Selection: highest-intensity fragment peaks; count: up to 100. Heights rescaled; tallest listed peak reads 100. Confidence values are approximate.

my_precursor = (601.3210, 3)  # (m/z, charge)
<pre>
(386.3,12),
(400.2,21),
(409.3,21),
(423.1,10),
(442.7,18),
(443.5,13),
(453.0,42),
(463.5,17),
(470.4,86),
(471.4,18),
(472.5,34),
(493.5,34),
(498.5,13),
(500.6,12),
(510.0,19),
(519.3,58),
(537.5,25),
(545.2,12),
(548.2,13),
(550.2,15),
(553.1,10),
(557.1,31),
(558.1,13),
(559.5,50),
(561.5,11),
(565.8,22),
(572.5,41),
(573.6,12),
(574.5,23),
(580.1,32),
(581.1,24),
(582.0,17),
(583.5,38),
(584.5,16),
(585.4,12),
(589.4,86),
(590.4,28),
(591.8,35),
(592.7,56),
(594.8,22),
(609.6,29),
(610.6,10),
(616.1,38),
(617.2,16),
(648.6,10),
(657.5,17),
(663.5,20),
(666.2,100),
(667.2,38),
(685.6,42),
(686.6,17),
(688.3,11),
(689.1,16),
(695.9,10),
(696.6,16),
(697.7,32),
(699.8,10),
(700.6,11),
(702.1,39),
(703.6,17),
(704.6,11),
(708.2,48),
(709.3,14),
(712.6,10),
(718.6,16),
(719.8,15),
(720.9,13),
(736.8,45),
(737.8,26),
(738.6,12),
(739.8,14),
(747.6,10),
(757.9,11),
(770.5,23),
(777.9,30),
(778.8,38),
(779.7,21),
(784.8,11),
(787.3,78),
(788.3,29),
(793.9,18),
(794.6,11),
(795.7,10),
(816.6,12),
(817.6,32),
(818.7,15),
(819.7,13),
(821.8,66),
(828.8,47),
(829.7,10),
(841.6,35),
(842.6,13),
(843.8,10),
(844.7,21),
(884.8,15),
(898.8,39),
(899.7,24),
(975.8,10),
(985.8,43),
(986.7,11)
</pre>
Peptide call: ERPAYTVSGGVLYYVK [very strong]
Mods: none
Molecular formula: C84H128N20O24
Calculated mass: 1800.9410 Da
Mass error: +0.1 ppm
Matched intensity: 24%
Bond coverage: 9 of 15
Observed mass: 1800.941 Da
Residues the ladder does not order: E1-T6, Y14-V15
Fragment annotation: 453.0 -> b8++ | 493.5 -> y9++ | 510.0 -> b10++ | 559.5 -> b11++ | 572.5 -> y4 | 573.6 -> y4 iso1 | 616.1 -> b12++ | 685.6 -> y5 | 686.6 -> y5 iso1 | 697.7 -> b13++ | 718.6 -> b6 | 817.6 -> b7 | 818.7 -> b7 iso1 | 828.8 -> b15++ | 841.6 -> y7 | 842.6 -> y7 iso1 | 898.8 -> y8 | 899.7 -> y8 iso1 | 985.8 -> y9 | 986.7 -> y9 iso1

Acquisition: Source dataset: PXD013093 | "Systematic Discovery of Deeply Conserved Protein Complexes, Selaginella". The sample comes from Selaginella moellendorffii. Sample details: run type: fraction series; material: green tissue; extract: native protein extract, size exclusion chromatography; fraction: SEC fraction 04. enzyme=trypsin. Tandem mass spectra were obtained on Orbitrap Fusion Lumos. Low-resolution MS/MS; allow 0.5 m/z on fragment masses.